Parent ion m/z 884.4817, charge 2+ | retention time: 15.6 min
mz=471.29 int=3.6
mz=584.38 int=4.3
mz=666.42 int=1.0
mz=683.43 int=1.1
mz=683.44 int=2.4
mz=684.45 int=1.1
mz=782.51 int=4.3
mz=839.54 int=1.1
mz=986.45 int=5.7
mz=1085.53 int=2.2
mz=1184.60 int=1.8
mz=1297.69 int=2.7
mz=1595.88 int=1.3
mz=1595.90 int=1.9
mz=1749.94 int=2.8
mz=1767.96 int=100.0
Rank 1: ATK[Carbamidomethyl]IIVVGHTDTSGSPK - 0.40
Ions assigned:
y10	986.45
y11	1085.53
y12	1184.60
y13	1297.69
y15	1595.88
b4	471.29
b5	584.38
b6	683.44
b7	782.51
b8	839.54
b6-17	666.42
precursor	1767.96

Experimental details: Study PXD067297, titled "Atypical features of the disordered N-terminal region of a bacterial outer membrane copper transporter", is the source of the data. Source organism: Caulobacter vibrioides NA1000. Conditions of this sample: strain: NA1000; medium: PYE. Digestion was done with trypsin. The data come from timsTOF Pro.